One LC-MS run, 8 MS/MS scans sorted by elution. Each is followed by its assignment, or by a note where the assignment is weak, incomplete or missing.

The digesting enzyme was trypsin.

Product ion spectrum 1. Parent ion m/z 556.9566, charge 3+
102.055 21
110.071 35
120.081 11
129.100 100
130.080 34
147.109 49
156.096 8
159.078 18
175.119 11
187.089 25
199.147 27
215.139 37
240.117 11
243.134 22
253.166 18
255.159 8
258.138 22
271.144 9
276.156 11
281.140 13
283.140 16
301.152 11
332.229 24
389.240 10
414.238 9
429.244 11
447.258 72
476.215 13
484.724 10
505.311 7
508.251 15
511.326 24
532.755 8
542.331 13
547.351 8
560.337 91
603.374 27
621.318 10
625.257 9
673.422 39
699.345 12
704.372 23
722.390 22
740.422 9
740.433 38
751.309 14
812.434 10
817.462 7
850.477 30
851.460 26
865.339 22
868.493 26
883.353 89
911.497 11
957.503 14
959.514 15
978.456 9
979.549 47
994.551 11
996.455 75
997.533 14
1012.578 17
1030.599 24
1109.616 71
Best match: GEVSHDGSNLIIN(+0.98)GKK (probable)
Assigned peaks: imm. E 102.055; imm. H 110.071; a2 159.078; internal-N(+0.98)GK 301.152; y3 332.229; internal-IN(+0.98)GK 414.238; y4-H2O 429.244; y4 447.258; y5 560.337; b6 625.257; y6 673.422; b8-H2O 751.309; b9-H2O 865.339; b9 883.353; b10 996.455

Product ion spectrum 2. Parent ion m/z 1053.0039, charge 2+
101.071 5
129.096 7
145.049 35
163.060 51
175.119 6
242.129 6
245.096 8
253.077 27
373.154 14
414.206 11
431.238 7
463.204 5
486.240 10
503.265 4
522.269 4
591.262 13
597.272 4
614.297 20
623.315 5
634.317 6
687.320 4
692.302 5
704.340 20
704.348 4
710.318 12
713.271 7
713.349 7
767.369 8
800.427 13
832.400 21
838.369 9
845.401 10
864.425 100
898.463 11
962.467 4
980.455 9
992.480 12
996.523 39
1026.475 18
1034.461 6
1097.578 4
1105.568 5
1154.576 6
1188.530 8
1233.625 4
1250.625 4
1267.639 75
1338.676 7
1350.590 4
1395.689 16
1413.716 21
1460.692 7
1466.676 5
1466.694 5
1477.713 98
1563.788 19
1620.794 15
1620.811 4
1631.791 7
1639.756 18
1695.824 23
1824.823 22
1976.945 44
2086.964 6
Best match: GAP(+15.99)GADGPAGAP(+15.99)GTP(+15.99)GPQGIAGQR (outside chance)
Assigned peaks: a2 101.071; y1 175.119; y4-NH3 414.206; y4 431.238; y13^2 634.317; b9-H2O 692.302; b9 710.318; b11 838.369; y22-NH3^2 980.455; y10 996.523; y11 1097.578; y13-NH3 1250.625; y13 1267.639; y14 1338.676; y15 1395.689; y17 1563.788; y18 1620.811; y22 1976.945

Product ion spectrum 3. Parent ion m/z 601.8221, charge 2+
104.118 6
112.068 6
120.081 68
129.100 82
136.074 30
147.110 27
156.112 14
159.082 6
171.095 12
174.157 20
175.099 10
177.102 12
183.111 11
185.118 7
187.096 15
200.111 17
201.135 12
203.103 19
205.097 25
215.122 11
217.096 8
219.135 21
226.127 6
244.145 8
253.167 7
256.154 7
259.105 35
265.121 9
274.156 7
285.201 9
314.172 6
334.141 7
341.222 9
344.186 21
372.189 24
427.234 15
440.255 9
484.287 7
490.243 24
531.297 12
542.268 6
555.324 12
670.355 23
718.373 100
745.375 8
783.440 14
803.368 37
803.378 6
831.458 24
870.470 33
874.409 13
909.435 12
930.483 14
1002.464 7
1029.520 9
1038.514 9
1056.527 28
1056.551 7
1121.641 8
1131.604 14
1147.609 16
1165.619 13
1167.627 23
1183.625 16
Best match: unknown

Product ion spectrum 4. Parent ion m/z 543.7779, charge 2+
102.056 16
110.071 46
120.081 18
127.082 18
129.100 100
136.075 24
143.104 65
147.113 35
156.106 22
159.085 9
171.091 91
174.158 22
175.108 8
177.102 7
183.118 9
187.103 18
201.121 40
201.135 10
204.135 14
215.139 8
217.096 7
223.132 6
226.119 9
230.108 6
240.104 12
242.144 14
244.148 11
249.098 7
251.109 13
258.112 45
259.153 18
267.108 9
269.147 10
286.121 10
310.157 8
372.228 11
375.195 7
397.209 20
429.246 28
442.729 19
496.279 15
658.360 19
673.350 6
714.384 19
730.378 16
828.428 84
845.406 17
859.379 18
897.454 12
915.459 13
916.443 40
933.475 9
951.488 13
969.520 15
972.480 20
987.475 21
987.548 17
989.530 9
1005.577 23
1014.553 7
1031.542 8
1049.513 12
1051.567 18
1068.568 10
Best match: VAADAYVSYK (probable)
Assigned peaks: imm. Y 136.075; y1 147.113; y3 397.209; y4 496.279; y6 730.378; y7 845.406; y8 916.443; y9 987.475

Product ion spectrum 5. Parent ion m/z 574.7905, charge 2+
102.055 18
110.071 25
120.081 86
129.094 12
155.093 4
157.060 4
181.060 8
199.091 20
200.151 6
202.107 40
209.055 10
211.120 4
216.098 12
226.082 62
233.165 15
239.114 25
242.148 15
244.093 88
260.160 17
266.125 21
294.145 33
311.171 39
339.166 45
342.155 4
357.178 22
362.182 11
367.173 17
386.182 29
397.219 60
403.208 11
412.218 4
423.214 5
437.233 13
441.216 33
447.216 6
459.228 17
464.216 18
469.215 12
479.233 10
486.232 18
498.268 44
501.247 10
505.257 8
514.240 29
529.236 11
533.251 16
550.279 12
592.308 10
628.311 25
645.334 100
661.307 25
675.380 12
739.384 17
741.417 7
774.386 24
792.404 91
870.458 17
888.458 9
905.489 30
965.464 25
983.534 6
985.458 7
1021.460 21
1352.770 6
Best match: ENLFFTHQL (secure)
Assigned peaks: a1 102.055; imm. H 110.071; imm. F 120.081; internal-TH-CO 211.120; a2 216.098; b2-H2O 226.082; internal-TH 239.114; y2-H2O 242.148; b2 244.093; y2 260.160; internal-HQ 266.125; b3-H2O 339.166; b3 357.178; internal-THQ 367.173; internal-FTH 386.182; y3 397.219; b4-H2O 486.232; y4 498.268; internal-FTHQ 514.240; internal-FFTH 533.251; y5-NH3 628.311; y5 645.334; y6 792.404; y7-NH3 888.458; y7 905.489

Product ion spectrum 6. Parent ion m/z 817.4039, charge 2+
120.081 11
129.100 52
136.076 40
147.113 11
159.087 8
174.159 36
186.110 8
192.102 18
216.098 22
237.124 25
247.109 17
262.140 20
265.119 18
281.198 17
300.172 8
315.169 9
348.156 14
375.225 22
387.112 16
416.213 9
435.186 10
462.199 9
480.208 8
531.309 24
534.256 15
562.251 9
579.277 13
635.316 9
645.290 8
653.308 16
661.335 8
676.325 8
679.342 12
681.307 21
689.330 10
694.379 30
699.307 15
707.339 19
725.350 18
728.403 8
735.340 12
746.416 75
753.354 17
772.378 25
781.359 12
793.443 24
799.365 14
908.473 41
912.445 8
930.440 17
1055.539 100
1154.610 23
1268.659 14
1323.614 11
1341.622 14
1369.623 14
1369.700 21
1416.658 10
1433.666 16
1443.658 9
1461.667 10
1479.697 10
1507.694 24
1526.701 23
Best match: YTTNVFDVYGVIDK (probable)
Assigned peaks: imm. F 120.081; imm. Y 136.076; y1 147.113; internal-TN 216.098; a2 237.124; b2-H2O 247.109; y2 262.140; b2 265.119; internal-TNV 315.169; b3-H2O 348.156; y3 375.225; internal-TTNV 416.213; internal-DVYG 435.186; b4-H2O 462.199; b4 480.208; y5 531.309; b5-NH3 562.251; b5 579.277; y6 694.379; y7 793.443; y8 908.473; y9 1055.539; y10 1154.610; y11 1268.659; y12 1369.700

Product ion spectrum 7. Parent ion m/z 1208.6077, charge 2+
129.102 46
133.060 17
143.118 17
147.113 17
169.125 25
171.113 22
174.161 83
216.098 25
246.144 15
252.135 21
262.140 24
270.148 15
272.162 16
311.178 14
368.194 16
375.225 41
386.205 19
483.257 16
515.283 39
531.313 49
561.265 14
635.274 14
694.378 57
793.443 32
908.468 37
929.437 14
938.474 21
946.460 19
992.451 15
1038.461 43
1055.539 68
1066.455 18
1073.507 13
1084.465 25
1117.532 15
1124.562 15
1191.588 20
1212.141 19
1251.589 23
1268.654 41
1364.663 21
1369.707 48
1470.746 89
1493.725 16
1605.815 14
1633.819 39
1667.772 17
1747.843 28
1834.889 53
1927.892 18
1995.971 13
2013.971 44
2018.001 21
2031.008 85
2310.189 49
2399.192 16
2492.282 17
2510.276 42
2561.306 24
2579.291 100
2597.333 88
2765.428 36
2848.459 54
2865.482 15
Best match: AVTNPVSNYTTNVFDVYGVIDK (secure)
Assigned peaks: y1-H2O 129.102; a2 143.118; y1 147.113; b2 171.113; internal-TN 216.098; y2 262.140; b3 272.162; b4-H2O 368.194; y3 375.225; b4 386.205; b5 483.257; y5 531.313; internal-PVSNY 561.265; y6 694.378; y7 793.443; y8 908.468; b9-NH3 929.437; b9 946.460; y9 1055.539; y11 1268.654; y12 1369.707; y13 1470.746; y14 1633.819; y15 1747.843; y16 1834.889; y18-NH3 2013.971; y18 2031.008

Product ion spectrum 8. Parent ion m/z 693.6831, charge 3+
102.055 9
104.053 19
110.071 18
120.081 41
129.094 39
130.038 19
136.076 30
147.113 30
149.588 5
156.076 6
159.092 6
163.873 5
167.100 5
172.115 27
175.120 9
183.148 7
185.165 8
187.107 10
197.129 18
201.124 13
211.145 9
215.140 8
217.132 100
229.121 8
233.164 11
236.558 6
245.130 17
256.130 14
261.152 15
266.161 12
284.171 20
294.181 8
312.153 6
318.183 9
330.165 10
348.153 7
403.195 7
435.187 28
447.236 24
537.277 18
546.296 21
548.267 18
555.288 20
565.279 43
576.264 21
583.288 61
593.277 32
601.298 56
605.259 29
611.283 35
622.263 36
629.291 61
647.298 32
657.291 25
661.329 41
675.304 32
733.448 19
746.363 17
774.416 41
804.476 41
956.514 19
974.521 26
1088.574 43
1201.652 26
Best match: MLTDLECAINSLIDVYHK as its M+1 isotope (secure)
Assigned peaks: imm. E 102.055; imm. M 104.053; imm. H 110.071; imm. Y 136.076; y1 147.113; b2 245.130; y2-H2O 266.161; y2 284.171; internal-LTD-H2O 312.153; a3 318.183; internal-LTD 330.165; y3 447.236; y4 546.296; y5 661.329; y6 774.416; y8-H2O 956.514; y8 974.521; y9 1088.574; y10 1201.652